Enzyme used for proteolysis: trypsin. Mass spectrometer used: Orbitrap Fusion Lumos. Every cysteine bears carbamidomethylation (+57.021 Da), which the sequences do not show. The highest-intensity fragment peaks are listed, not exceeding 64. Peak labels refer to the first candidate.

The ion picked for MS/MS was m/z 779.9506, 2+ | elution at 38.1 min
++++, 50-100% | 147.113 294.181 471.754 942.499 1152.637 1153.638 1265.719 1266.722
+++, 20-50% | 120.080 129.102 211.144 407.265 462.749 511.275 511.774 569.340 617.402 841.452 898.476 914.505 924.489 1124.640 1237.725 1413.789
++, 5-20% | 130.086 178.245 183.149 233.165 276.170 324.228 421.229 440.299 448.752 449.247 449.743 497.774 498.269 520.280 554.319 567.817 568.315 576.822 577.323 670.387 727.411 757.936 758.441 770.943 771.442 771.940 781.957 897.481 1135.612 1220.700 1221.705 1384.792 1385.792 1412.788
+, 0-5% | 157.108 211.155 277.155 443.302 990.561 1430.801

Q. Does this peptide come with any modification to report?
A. The answer is no.

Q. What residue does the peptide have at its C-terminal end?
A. K, that is, lysine.

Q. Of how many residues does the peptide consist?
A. Number of residues: 14.

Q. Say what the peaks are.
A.
147.113  y1 +K
294.181  y2 +F
407.265  y3 +L
617.402  y5 +PL
990.561  y9
440.299  b4
569.340  b5 +E
670.387  b6 +T
727.411  b7 +G
841.452  b8 +N
421.229  b8++
942.499  b9 +T
471.754  b9++
520.280  b10++ +P
1152.637  b11 +L
576.822  b11++
1265.719  b12 +L
1412.788  b13 +F
129.102  y1-H2O
130.086  y1-NH3
276.170  y2-H2O
277.155  y2-NH3
1384.792  y13-H2O
924.489  b9-H2O
462.749  b9-H2O++
511.275  b10-H2O++
1135.612  b11-NH3
567.817  b11-H2O++
914.505  a9
1124.640  a11
1237.725  a12
770.943  p-H2O++
771.442  p-NH3++
183.149  internal-PL-CO
211.144  internal-PL
324.228  internal-PLL
120.080  immonium F
511.774  b10-H2O++ isotope
568.315  b11-H2O++ isotope
577.323  b11++ isotope
771.940  p-NH3++ isotope
1153.638  b11 isotope
1266.722  b12 isotope
1385.792  y13-H2O isotope

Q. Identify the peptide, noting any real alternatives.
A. RVAIETGNTPLLFK, probability 99%

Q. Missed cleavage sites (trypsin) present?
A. The count is 1, after R1.